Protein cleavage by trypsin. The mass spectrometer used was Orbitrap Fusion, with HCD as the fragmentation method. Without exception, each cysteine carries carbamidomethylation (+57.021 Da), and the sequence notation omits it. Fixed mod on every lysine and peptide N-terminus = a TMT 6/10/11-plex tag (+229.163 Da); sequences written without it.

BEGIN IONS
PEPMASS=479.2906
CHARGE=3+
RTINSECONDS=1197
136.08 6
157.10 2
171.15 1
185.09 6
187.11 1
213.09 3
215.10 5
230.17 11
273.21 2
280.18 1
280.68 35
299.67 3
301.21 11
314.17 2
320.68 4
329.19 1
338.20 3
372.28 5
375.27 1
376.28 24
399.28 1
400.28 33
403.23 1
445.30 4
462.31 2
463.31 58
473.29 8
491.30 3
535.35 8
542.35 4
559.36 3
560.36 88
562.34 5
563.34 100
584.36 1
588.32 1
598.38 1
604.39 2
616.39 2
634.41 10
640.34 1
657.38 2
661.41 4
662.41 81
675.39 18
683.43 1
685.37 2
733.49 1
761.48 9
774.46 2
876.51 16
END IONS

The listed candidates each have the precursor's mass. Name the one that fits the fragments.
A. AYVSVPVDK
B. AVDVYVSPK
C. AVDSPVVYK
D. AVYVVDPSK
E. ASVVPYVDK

D, that is, AVYVVDPSK. Matched b and y fragment ions: 4 for A, 6 for B, 3 for C, 13 for D and 4 for E.

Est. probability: 0.99
Explained peaks: {"b3": 563.34, "y3": 560.36, "b4": 662.41, "y2": 463.31, "y3++": 280.68, "b2": 400.28, "y1": 376.28, "y4": 675.39, "b6": 876.51, "b1": 301.21, "whole tag": 230.17, "a4": 634.41, "b5": 761.48, "a3": 535.35, "internal PS": 185.09, "imm Y": 136.08, "internal VD": 215.10, "a2": 372.28, "y2-H2O": 445.30, "y3-H2O": 542.35, "internal DP": 213.09, "y4++": 338.20, "internal PS-CO": 157.10, "y5": 774.46, "a1": 273.21, "y4-H2O": 657.38, "internal VVD": 314.17, "internal VD-CO": 187.11, "a5": 733.49, "y4-H2O++": 329.19}